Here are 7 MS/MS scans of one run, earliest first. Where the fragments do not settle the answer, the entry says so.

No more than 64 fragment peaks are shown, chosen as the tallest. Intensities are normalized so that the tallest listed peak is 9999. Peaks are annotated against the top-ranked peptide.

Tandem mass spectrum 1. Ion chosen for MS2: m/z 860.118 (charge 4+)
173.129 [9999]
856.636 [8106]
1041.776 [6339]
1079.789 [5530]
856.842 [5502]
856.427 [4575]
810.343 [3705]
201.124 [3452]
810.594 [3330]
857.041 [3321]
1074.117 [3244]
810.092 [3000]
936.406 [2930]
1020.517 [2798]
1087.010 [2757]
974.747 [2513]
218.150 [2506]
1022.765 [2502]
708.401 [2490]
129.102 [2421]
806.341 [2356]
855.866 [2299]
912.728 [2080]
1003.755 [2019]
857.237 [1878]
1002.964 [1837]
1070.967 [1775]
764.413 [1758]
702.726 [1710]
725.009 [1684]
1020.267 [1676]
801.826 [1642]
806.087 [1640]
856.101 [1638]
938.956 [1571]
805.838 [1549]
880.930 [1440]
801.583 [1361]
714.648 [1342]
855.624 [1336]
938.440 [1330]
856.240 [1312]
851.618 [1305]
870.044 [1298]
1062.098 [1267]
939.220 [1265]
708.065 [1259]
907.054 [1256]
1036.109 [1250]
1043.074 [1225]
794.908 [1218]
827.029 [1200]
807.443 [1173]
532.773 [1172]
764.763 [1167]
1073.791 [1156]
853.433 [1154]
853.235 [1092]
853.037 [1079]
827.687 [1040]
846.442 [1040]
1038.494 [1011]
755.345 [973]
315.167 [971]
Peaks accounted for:
y_1-H2O 129.102
a_2 173.129
b_2 201.124
b_3 315.167
y_10++ 532.773
y_14++ 755.345
y_31++++ 810.092
y_31++++ M+1 810.343
y_31++++ M+2 810.594
y_23+++ 827.029
precursor-H2O++++ 855.624
precursor-NH3++++ 855.866
y_24+++ 870.044
y_25+++ 912.728
y_26+++ 936.406
y_27+++ 974.747
y_28+++ 1003.755
y_29+++ 1022.765
y_30+++ 1041.776
y_20++ 1070.967
y_31+++ 1079.789
Putative peptide: SLNGGSDAQESNHPQHN(-17.03)GDSNEDGKDSREASSK
Posterior probability: 0.20
Next best: SLNGGSDAQESNHPQ(-17.03)HNGDSNEDGKDSREASSK (prob. 0.15); other (prob. 0.65)
Localization is not certain.
Observed mass: 3436.443 Da

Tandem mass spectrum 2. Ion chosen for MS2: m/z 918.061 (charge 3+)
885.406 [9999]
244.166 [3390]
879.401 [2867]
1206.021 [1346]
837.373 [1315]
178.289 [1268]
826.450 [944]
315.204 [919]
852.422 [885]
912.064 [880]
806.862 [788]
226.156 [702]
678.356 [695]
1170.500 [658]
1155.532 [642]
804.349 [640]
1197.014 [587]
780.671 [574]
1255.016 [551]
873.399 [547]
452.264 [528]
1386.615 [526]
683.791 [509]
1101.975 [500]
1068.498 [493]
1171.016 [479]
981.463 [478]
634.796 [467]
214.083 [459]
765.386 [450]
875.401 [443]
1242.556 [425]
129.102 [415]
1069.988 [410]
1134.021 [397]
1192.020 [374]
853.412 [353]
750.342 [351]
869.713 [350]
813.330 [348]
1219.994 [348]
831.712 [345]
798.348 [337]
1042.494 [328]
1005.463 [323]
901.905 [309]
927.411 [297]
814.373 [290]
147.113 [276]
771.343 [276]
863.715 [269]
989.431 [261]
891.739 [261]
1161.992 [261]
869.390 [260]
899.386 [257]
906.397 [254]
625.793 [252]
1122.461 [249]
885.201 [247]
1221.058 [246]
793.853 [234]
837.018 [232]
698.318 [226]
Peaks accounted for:
y_1-H2O 129.102
y_1 147.113
b_3-H3PO4 214.083
y_2-H2O 226.156
y_2 244.166
y_3 315.204
y_4 452.264
b_13-H3PO4++ 634.796
y_6 678.356
b_13++ 683.791
b_16-H3PO4++ 750.342
y_7 765.386
b_17-H3PO4++ 793.853
y_16-NH3++ 798.348
y_16++ 806.862
y_24+++ 814.373
b_18-H3PO4++ 837.373
y_8 852.422
precursor-H3PO4+++ 885.406
b_19-H3PO4++ 901.905
precursor-H2O+++ 912.064
y_19++ 927.411
y_9 981.463
y_20++ 1005.463
b_11-H3PO4 1042.494
y_10 1068.498
y_21++ 1069.988
b_23-H3PO4++ 1101.975
b_11-H2O 1122.461
y_22++ 1134.021
y_11 1155.532
b_24-H3PO4++ 1170.500
b_25-H3PO4++ 1206.021
y_24++ 1221.058
y_12 1242.556
b_25++ 1255.016
y_14 1386.615
Putative peptide: SGS(+79.97)SSKERGPSPEGSSSSESSPEHAPK
Posterior probability: 0.80
Next best: SGSSS(+79.97)KERGPSPEGSSSSESSPEHAPK (prob. 0.05); SGSS(+79.97)SKERGPSPEGSSSSESSPEHAPK (prob. 0.05)
Localization is not certain.
Observed mass: 2751.161 Da

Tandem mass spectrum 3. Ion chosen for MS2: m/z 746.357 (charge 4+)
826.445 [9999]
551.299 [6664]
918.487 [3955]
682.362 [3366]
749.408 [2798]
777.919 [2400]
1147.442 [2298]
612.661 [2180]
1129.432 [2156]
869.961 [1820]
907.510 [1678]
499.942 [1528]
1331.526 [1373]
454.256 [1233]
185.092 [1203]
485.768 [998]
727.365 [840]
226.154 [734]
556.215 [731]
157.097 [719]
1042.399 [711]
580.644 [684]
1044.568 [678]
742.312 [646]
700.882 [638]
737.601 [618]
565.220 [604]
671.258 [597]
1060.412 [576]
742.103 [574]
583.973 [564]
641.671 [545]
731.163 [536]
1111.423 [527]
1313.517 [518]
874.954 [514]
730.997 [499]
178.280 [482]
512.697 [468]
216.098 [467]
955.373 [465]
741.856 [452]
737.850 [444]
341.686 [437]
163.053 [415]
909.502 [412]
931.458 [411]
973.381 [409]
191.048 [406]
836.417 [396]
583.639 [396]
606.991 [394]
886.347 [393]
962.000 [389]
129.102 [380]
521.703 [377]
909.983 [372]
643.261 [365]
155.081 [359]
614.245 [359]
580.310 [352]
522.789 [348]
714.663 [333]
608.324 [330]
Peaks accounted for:
internal PG 155.081
internal SP-CO 157.097
a_2 163.053
internal SP 185.092
b_2 191.048
internal SQ 216.098
internal PK 226.154
y_6++ 341.686
y_8++ 454.256
y_13+++ 499.942
b_12-H2O++ 521.703
y_9++ 522.789
y_15+++ 551.299
b_13-H2O++ 565.220
y_16+++ 580.310
y_16+++ M+1 580.644
internal PGPPMK 608.324
y_17+++ 612.661
y_18+++ 641.671
a_7 643.261
b_7 671.258
y_6 682.362
y_12++ 700.882
precursor-H2O++++ 741.856
precursor-NH3++++ 742.103
y_13++ 749.408
y_14++ 777.919
y_15++ 826.445
y_16++ 869.961
b_10 886.347
y_8 907.510
y_17-NH3++ 909.983
y_17++ 918.487
y_28+++ 931.458
b_11-H2O 955.373
y_18++ 962.000
b_11 973.381
b_12-H2O 1042.399
y_9 1044.568
b_12 1060.412
b_13-H2O 1129.432
b_13 1147.442
b_15-H2O 1313.517
b_15 1331.526
Putative peptide: SCSQAGHAGSSSSPSPGPPMKHPKPSVHSR
Posterior probability: 0.90
Calculated mass: 2981.3985 Da | Observed mass: 2981.399 Da | Order taken from the database: S1-C2, S3-H7, A8-S10, P19-K21, P23-K24, P25-R30

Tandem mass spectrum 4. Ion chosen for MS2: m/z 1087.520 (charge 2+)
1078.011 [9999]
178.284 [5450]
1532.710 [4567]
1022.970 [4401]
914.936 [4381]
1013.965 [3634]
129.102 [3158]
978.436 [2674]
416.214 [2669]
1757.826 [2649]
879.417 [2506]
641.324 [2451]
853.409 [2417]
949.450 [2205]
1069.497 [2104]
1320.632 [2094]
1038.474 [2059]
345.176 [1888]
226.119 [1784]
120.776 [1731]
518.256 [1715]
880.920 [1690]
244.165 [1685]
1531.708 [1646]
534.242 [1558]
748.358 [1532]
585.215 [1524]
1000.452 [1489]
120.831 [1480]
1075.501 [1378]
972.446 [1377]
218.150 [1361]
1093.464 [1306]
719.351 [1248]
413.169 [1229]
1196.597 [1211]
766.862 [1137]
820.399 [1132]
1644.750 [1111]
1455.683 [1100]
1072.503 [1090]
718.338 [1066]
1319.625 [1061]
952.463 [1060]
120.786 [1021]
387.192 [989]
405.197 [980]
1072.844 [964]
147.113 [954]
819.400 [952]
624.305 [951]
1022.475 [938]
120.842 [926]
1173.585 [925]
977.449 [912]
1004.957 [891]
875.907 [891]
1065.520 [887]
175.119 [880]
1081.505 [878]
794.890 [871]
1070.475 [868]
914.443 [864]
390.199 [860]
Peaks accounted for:
y_1 175.119
a_3 244.165
internal EKS 345.176
internal SAEK 416.214
y_7 748.358
y_8 819.400
y_8 M+1 820.399
b_17-H2O++ 853.409
y_10 1069.497
precursor-H2O++ 1078.011
b_12-H2O 1173.585
y_16 1644.750
Putative peptide: ISAEKSGKESSSYAPSNSTSR selected as M+1
Posterior probability: 0.75
Next best: other (prob. 0.25)
Observed mass: 2173.025 Da (M+1 peak)

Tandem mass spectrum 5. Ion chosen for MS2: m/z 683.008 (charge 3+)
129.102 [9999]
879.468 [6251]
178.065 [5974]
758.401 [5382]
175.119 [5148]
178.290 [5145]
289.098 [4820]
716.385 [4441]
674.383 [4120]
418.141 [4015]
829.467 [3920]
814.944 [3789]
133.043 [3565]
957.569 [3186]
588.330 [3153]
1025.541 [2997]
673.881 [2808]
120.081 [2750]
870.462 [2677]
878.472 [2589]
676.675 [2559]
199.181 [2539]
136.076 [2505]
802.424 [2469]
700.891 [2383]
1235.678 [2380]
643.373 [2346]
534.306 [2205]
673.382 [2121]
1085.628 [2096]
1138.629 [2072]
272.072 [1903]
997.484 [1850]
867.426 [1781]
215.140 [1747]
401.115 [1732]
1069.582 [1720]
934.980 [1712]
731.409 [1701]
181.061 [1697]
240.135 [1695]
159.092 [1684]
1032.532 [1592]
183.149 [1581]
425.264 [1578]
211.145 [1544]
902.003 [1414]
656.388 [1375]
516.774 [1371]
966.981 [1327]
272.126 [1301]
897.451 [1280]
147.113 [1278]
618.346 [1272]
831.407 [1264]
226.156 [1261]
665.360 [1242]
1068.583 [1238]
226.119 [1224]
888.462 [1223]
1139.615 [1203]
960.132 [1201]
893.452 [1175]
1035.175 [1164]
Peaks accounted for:
a_1 133.043
imm Y 136.076
y_1 175.119
b_2-NH3 272.072
b_2 289.098
b_3-NH3 401.115
b_3 418.141
y_3 425.264
y_4 588.330
y_10++ 643.373
precursor-H2O+++ 676.675
y_11++ 700.891
y_5 716.385
y_12++ 758.401
y_13++ 814.944
y_6 829.467
y_14-H2O++ 870.462
y_14++ 879.468
y_15-NH3++ 934.980
y_7 957.569
y_8 1085.628
Putative peptide: C(+57.02)QELDDSLQKLQYHLR selected as M+1
Posterior probability: 0.99
Calculated mass: 2045.0000 Da | Observed mass: 2046.002 Da (M+1 peak) | Order taken from the database: C1-Q2, S7-L8, H14-L15

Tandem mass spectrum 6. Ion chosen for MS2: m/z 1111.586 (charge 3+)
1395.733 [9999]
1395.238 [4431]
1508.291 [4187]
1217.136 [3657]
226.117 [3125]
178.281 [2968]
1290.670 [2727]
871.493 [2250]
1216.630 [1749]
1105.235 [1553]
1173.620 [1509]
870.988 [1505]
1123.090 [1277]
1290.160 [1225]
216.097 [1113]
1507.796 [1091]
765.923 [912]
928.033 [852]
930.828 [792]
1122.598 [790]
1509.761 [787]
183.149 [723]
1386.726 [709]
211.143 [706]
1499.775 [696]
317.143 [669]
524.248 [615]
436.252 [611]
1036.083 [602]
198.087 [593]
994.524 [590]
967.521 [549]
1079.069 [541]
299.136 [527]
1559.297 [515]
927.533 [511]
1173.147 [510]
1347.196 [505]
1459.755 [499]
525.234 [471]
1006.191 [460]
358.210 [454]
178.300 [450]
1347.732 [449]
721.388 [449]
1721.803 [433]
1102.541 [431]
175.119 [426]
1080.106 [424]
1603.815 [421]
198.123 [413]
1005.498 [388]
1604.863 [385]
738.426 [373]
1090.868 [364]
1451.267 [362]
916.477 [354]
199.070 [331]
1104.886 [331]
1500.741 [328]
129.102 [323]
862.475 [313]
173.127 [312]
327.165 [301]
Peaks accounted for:
y_1 175.119
b_2-H2O 198.087
b_2-NH3 199.070
b_2 216.097
b_3-H2O 299.136
b_3 317.143
internal TPQ 327.165
internal PLF 358.210
internal PQPL 436.252
b_5-H2O 524.248
b_5-NH3 525.234
y_6 738.426
y_13++ 765.923
y_15-NH3++ 862.475
y_15++ 870.988
y_15++ M+1 871.493
y_16++ 927.533
y_16++ M+1 928.033
y_19++ 1079.069
precursor-NH3+++ 1105.235
y_20++ 1122.598
y_20++ M+1 1123.090
y_22++ 1216.630
y_22++ M+1 1217.136
y_23++ 1290.160
y_23++ M+1 1290.670
y_25-NH3++ 1386.726
y_25++ 1395.238
y_25++ M+1 1395.733
y_27++ 1507.796
y_27++ M+1 1508.291
Putative peptide: QSTPQPLFSTSSSEIPLPESLHTKPNVRPR selected as M+2
Posterior probability: 0.75
Next best: QSTPQ(+0.98)PLFSTSSSEIPLPESLHTKPNVRPR selected as M+1 (prob. 0.10); other (prob. 0.15)
Either deamidation, or the instrument picked a heavier isotope.
Observed mass: 3331.736 Da (M+2 peak)

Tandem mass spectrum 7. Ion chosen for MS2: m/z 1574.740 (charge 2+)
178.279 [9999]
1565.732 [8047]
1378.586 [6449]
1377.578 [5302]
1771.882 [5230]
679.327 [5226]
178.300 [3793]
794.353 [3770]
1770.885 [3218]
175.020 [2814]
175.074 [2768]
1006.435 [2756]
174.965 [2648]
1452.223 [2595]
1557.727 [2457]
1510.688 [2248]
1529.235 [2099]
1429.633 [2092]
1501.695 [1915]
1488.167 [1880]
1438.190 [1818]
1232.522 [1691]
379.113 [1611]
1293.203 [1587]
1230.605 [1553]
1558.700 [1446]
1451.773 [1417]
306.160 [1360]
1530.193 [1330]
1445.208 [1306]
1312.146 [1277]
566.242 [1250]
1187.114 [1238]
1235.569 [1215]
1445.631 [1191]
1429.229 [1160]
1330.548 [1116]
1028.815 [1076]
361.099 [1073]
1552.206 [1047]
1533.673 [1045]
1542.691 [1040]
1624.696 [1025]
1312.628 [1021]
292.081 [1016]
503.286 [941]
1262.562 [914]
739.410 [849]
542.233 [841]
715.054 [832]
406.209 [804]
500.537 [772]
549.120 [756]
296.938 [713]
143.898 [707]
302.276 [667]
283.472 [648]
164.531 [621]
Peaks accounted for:
b_2 292.081
b_3-H2O 361.099
b_3 379.113
y_3 406.209
y_4 566.242
y_5 679.327
y_6 794.353
y_8 1006.435
y_10 1232.522
b_11 1262.562
b_12 1377.578
b_12 M+1 1378.586
y_12 1501.695
b_14 1533.673
precursor-NH3++ 1565.732
y_15 1770.885
y_15 M+1 1771.882
Putative peptide: MC(+57.02)SFYSSASKLDGVILRPEPDDLC(+57.02)C(+57.02)VK selected as M+1
Posterior probability: 0.90
Calculated mass: 3146.4545 Da | Observed mass: 3147.465 Da (M+1 peak) | Order taken from the database: M1-C2, F4-L11, G13-V14, L16-R17, P18-E19, P20-D21, C25-K27

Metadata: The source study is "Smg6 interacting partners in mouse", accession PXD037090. In terms of species, the sample is from Mus musculus. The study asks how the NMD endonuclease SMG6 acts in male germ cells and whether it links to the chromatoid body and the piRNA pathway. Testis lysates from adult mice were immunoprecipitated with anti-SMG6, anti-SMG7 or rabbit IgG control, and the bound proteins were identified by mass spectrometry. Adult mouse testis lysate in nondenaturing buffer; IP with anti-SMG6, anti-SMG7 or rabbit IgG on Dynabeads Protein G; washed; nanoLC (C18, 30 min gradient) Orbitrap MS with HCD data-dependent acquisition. Sample details: material: chromatoid body from testis; genotype: control (Smg6 floxed, Ngn3-Cre negative); extract: DDX4 immunoprecipitation (chromatoid body isolation). Enzyme: trypsin. The spectra come from LTQ Orbitrap Elite, and fragmentation was by HCD.